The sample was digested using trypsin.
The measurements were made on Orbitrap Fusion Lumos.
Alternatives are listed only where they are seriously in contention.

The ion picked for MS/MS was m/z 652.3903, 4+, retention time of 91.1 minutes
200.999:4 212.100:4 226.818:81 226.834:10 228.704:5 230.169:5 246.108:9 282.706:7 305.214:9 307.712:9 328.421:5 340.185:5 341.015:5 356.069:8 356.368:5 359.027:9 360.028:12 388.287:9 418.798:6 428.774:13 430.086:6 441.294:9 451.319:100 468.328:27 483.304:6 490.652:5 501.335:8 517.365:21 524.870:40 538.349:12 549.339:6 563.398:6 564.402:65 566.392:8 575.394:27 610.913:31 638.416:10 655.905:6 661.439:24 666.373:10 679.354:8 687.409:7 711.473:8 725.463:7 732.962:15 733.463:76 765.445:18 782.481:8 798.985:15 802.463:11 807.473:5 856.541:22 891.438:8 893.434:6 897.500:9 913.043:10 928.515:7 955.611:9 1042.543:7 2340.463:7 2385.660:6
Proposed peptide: [TMTpro]-K[TMTpro]VVITATQM[Oxidation]LDSMIK[TMTpro], confident, 99%
PTMs: a TMTpro tag on the N-terminus, a TMTpro tag on K1, oxidation on M9 and a TMTpro tag on K15
Formula: C97[13C]21H207N21[15N]6O32S2
Error: -1.8 ppm
Bonds covered: 12 of 14
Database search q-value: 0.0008
Measured neutral mass: 2605.532 Da
Stretches of unproven order: K1-V2, S12-M13
Fragment annotation: y_1 = 451.32, y_2 = 564.40, y_2^2 = 282.71, y_4 = 782.48, y_5 = 897.50, b_2^2 = 418.80, b_3^2 = 468.33, b_4^2 = 524.87, b_5^2 = 575.39, b_6^2 = 610.91, b_7^2 = 661.44, b_8^2 = 725.46, b_9^2 = 798.99, b_11^2 = 913.04, y_4-NH3 = 765.45, b_5-H2O^2 = 566.39, tag ion = 305.21